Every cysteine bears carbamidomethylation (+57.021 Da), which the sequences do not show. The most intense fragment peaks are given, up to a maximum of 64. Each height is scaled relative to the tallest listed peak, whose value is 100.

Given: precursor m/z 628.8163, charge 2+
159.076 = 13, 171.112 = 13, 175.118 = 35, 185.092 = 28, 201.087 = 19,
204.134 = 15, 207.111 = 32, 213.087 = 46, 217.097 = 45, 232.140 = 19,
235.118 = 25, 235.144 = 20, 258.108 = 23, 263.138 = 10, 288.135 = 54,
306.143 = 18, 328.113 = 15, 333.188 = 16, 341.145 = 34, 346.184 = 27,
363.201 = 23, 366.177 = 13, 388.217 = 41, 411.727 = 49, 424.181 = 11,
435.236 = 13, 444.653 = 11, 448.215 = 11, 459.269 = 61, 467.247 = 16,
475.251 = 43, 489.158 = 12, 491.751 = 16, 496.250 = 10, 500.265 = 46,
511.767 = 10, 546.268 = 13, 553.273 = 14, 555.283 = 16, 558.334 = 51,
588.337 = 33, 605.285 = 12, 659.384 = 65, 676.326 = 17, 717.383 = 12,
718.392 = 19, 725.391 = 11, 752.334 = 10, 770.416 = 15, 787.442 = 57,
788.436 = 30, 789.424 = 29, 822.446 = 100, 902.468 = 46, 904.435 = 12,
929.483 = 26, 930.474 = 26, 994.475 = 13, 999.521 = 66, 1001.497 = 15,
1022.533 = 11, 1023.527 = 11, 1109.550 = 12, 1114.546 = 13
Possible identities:
1. FSAEPHLSPSGK, 99%
PTMs: none; Elemental formula: C56H85N15O18; Calculated mass: 1255.6197 Da; Mass error: -1.3 ppm; Matched intensity: 34%; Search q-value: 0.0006; From protein: 5'-nucleotidase SurE (surE, Q5LQ08); Location: 199-210; Species: Ruegeria pomeroyi; Order taken from the database: P9-S10, G11-K12
Fragment assignments:
204.13 y2
207.11 a2
217.10 b2-H2O
288.14 b3-H2O
306.14 b3
363.20 y7²⁺
388.22 y4
411.73 y8²⁺
435.24 internal PHLS
467.25 y9-H2O²⁺
475.25 y5
511.77 y10²⁺
546.27 y11-H2O²⁺
555.28 y11²⁺
588.34 y6
725.39 y7
822.45 y8
1022.53 y10
1109.55 y11
Further peaks fit a co-eluting peptide: AADPDQTVLNGR, 2+, precursor 628.81. Ions: y1 175.12, y2 232.14, b3 258.11, y3 346.18, y4 459.27, y5 558.33, y6 659.38, y7 787.44, y8 902.47, y9 999.52, y10 1114.55

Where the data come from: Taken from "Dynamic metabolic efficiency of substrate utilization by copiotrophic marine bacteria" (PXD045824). Organisms in this study: Alteromonas macleodii and Ruegeria pomeroyi DSS-3. Sample details: strain: DSS-3; material: cells; medium: acetate. Proteins were subjected to digestion with trypsin. Recorded on Orbitrap Fusion.